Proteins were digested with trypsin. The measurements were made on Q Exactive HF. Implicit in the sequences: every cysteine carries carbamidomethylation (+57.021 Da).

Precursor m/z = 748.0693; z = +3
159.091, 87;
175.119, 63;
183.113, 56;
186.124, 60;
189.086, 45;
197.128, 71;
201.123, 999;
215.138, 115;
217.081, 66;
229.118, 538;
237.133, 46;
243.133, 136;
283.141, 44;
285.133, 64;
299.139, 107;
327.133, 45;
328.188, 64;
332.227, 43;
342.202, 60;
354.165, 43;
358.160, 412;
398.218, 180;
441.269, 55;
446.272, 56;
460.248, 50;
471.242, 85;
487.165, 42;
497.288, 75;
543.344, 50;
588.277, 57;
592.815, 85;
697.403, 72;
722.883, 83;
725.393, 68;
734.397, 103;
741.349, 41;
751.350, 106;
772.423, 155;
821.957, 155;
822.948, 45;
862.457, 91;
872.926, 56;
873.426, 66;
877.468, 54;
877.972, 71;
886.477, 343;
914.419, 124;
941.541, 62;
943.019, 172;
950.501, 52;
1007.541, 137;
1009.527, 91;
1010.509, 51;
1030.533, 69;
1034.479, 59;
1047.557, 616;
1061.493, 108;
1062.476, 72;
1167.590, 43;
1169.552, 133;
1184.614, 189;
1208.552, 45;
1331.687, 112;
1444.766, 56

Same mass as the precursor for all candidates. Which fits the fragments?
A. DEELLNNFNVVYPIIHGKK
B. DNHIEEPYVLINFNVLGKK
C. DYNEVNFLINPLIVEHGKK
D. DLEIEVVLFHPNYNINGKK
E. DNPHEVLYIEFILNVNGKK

D, i.e. DLEIEVVLFHPNYNINGKK. Per candidate, the matched b and y ions number 2 for A, 1 for B, 2 for C, 17 for D and 3 for E.

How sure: very high
Interpreted peaks: 332.227 [y3], 446.272 [y4], 950.501 [y8], 1047.557 [y9], 1184.614 [y10], 592.815 [y10(2+)], 1331.687 [y11], 1444.766 [y12], 722.883 [y12(2+)], 772.423 [y13(2+)], 821.957 [y14(2+)], 886.477 [y15(2+)], 943.019 [y16(2+)], 1007.541 [y17(2+)], 229.118 [b2], 358.160 [b3], 471.242 [b4], 1030.533 [y9-17], 1167.590 [y10-17], 877.468 [y15-18(2+)], 877.972 [y15-17(2+)], 201.123 [a2], 186.124 [GK internal], 215.138 [LE-28 internal], 243.133 [LE internal], 285.133 [FH internal], 328.188 [EVV internal], 342.202 [IEV internal], 398.218 [LFH internal], 441.269 [IEVV internal], 497.288 [VLFH internal]